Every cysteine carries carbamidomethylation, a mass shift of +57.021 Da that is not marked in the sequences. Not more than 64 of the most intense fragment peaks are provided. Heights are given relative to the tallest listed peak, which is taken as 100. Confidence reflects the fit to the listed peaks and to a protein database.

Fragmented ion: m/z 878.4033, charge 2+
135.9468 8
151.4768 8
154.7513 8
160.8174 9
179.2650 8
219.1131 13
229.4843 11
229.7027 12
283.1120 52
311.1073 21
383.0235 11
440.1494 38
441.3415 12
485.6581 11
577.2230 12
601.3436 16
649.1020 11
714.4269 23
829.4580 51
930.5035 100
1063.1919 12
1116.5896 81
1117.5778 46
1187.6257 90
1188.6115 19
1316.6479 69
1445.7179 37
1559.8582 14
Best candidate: M[+15.9949]YEEAWTDIQNALR (prob. 99%)
Modified residues: oxidation on M1
Elemental formula: C76H114N20O26S
Bond coverage: 8 of 13
Stretches of unproven order: M1-Y2, Q10-R14
Ion assignments:
y5: 601.3436
y6 +I: 714.4269
y7 +D: 829.4580
y8 +T: 930.5035
y9 +W: 1116.5896
y10 +A: 1187.6257
y11 +E: 1316.6479
y12 +E: 1445.7179
b2 +M[+15.9949]Y: 311.1073
b3 +E: 440.1494
a2: 283.1120

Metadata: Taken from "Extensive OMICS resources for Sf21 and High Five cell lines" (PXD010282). The study covers Spodoptera frugiperda and Trichoplusia ni. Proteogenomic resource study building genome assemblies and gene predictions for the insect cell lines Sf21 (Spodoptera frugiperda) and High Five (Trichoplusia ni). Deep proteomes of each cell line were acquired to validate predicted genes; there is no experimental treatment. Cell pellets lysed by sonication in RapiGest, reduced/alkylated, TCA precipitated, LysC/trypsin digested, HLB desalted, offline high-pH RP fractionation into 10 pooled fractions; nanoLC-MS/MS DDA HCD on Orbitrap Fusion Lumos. The protease here was trypsin. Processing: isotope clusters collapsed and converted to charge 1; other peaks left as measured.